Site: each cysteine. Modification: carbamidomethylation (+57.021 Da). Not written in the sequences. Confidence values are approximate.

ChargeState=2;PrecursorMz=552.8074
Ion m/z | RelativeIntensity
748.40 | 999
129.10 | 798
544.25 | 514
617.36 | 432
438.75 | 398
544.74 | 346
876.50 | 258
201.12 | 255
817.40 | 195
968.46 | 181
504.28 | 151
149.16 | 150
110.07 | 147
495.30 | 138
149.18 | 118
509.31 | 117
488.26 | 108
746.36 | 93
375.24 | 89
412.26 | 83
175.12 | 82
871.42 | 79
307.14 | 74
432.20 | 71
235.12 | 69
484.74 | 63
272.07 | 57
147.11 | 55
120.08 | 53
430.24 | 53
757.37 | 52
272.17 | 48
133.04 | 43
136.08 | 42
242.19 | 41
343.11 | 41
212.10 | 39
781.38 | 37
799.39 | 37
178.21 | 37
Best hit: DLKMLETVR
Chance of being right: 99%
PTMs: none; Formula: C47H85N13O15S; Calculated monoisotopic mass: 1103.6009 Da; Explained intensity: 45%; Backbone bonds with an ion: 7 of 8; Measured neutral mass: 1103.600 Da; Order taken from the database: T7-V8
What each peak is: 175.12 is y1 | 201.12 is a2 | 242.19 is int LK | 375.24 is y3 | 430.24 is y7-NH3²⁺ | 438.75 is y7²⁺ | 488.26 is b4 | 495.30 is y8²⁺ | 504.28 is y4 | 617.36 is y5 | 748.40 is y6 | 876.50 is y7
Another precursor seems to contribute: HPNVFGFCK (2+), giving 147.11 is y1 | 235.12 is b2 | 307.14 is y2 | 757.37 is y6 | 799.39 is b7 | 871.42 is y7 | 968.46 is y8

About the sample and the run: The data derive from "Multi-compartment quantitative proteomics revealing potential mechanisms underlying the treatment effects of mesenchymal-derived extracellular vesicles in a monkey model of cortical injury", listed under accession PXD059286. Sample: Macaca mulatta. Recorded for this sample: material: depleted plasma; health: cortical injury of primary motor cortex; time: 14 days after injury (before second infusion). The proteins were cleaved with trypsin. Instrument = Orbitrap Fusion Lumos; fragmentation = HCD.